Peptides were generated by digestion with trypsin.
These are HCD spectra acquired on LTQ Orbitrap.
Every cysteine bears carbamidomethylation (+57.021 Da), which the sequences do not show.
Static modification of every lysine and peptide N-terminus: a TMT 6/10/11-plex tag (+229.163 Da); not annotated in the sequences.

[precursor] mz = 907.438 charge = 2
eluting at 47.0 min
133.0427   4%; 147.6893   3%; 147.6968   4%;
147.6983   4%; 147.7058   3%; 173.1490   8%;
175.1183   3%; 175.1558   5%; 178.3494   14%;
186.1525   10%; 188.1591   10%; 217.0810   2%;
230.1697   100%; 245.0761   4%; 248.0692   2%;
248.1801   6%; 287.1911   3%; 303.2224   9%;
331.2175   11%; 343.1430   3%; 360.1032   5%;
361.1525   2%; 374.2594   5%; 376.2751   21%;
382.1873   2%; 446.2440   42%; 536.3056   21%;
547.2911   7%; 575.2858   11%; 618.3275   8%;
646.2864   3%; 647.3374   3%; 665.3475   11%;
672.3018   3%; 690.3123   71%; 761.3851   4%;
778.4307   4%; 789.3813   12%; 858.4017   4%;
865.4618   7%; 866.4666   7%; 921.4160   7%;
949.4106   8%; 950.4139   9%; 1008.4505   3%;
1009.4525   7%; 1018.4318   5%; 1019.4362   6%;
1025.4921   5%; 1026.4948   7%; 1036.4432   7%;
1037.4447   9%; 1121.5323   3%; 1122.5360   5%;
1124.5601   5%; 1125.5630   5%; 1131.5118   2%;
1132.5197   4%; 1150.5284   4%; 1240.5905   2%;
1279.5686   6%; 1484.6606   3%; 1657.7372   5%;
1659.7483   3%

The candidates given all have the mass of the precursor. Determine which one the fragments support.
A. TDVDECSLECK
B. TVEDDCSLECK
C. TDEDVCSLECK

C (TDEDVCSLECK). How many b and y ions does each candidate match? 11 for A, 10 for B and 14 for C.

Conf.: 0.99
Assigned peaks: 133.0427 imm C(cam), 217.0810 internal DE-CO, 230.1697 whole tag, 245.0761 internal DE, 248.0692 internal CS, 303.2224 a1, 331.2175 b1, 343.1430 internal CSL-H2O, 360.1032 internal DED, 361.1525 internal CSL, 376.2751 y1, 446.2440 b2, 536.3056 y2, 547.2911 a3, 575.2858 b3, 647.3374 y3-H2O, 665.3475 y3, 672.3018 b4-H2O, 690.3123 b4, 761.3851 a5, 778.4307 y4, 789.3813 b5, 865.4618 y5, 866.4666 y5 iso1, 921.4160 a6, 949.4106 b6, 950.4139 b6 iso1, 1008.4505 a7, 1018.4318 b7-H2O, 1019.4362 b7-H2O iso1, 1025.4921 y6, 1036.4432 b7, 1037.4447 b7 iso1, 1124.5601 y7, 1125.5630 y7 iso1, 1131.5118 b8-H2O